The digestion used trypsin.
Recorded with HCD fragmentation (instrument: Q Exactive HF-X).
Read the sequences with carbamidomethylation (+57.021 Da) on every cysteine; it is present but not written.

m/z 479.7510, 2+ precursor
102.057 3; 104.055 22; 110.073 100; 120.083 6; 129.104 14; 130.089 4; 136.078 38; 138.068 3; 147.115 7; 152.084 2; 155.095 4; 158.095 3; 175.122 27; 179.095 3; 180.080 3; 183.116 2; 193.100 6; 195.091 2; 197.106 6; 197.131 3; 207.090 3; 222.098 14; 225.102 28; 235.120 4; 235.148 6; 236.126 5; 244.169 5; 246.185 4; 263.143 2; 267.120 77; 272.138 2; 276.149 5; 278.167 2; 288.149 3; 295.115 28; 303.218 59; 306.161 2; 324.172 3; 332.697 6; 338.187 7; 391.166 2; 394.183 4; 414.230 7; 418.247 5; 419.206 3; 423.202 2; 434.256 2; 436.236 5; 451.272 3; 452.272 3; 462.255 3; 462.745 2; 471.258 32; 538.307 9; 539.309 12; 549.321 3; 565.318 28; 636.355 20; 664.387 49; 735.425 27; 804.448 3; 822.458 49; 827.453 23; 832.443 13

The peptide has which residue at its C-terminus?
The residue is arginine (R).

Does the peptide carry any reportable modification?
Nope.

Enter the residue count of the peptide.
7 residues.

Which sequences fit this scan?
MYVFDKR (confidence 99%)

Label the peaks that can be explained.
- Imm-M, 104.055
- Imm-F, 120.083
- Imm-Y, 136.078
- y1-NH3, 158.095
- y1, 175.122
- int YV-CO, 235.148
- int YV, 263.143
- a2, 267.120
- b2, 295.115
- y2, 303.218
- y5^2, 332.697
- b3, 394.183
- y6^2, 414.230
- y3, 418.247
- y4, 565.318
- y5, 664.387
- y6, 827.453

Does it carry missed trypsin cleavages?
1 altogether: after K6.